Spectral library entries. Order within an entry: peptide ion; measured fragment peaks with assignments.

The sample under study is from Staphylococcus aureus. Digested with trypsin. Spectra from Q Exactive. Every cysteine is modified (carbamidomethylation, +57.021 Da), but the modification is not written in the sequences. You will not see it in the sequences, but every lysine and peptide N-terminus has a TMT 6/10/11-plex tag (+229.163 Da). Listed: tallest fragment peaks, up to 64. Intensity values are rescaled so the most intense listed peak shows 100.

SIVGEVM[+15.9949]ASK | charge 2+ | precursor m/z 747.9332
100.112 : 1
101.116 : 2
110.071 : 4
113.115 : 3
136.076 : 5
159.092 : 2
173.149 : 2
175.119 : 2
175.156 : 1
188.159 : 1
216.154 : 1
230.170 : 20 = tag ion
248.181 : 2
289.207 : 2 = a1
301.243 : 1
317.202 : 10 = b1
376.275 : 12 = y1
402.291 : 5 = a2
412.275 : 1 = b2-H2O
430.286 : 12 = b2
463.307 : 5 = y2
489.359 : 5
501.359 : 3 = a3
511.271 : 1
529.354 : 9 = b3
532.329 : 1
534.344 : 5 = y3
575.268 : 2
579.298 : 1
586.376 : 3 = b4
617.381 : 8 = y4-CH4SO
681.379 : 1 = y4
694.911 : 1
706.929 : 4
715.418 : 12 = b5
738.928 : 2 = prec-H2O 2+
772.404 : 2
780.449 : 1 = y5
786.491 : 11 = a6
814.487 : 6 = b6
845.493 : 2 = y6-CH4SO
889.391 : 2
897.522 : 3 = b7-CH4SO
902.513 : 12 = y7-CH4SO
966.511 : 2 = y7
968.558 : 2 = b8-CH4SO
1001.582 : 8 = y8-CH4SO
1055.591 : 1 = b9-CH4SO
1065.579 : 1 = y8
1073.603 : 1
1114.666 : 3 = y9-CH4SO
1201.698 : 3
1272.736 : 5
1336.740 : 2
1344.827 : 1
1373.839 : 3
1430.860 : 100
1479.835 : 4
Chance of being right: 99%

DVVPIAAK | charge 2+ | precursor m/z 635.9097
110.071 : 2
120.081 : 1
173.150 : 2
175.119 : 2
175.156 : 1
176.159 : 2
183.149 : 4 = int PI-CO
186.153 : 2
188.159 : 2
211.144 : 2 = int PI
219.148 : 1
230.170 : 28 = tag ion
248.180 : 4
273.212 : 4
282.181 : 4 = int PIA
344.194 : 1
345.196 : 45 = b1
353.218 : 2 = int PIAA
376.275 : 19 = y1
410.218 : 3
416.270 : 24 = a2
443.284 : 3
444.265 : 72 = b2
447.312 : 17 = y2
499.345 : 1
515.339 : 15 = a3
518.349 : 28 = y3
542.330 : 1
543.333 : 66 = b3
560.919 : 1
573.370 : 3
618.345 : 1
619.287 : 1
631.433 : 6 = y4
640.386 : 5 = b4
710.475 : 2
725.475 : 3 = a5
727.483 : 1
728.485 : 100 = y5
753.469 : 8 = b5
824.506 : 7 = b6
827.554 : 14 = y6
895.544 : 4 = b7
913.555 : 1
926.622 : 6 = y7
1041.649 : 4
1112.686 : 7
1139.713 : 3
1190.765 : 2
1252.807 : 2
Chance of being right: 99%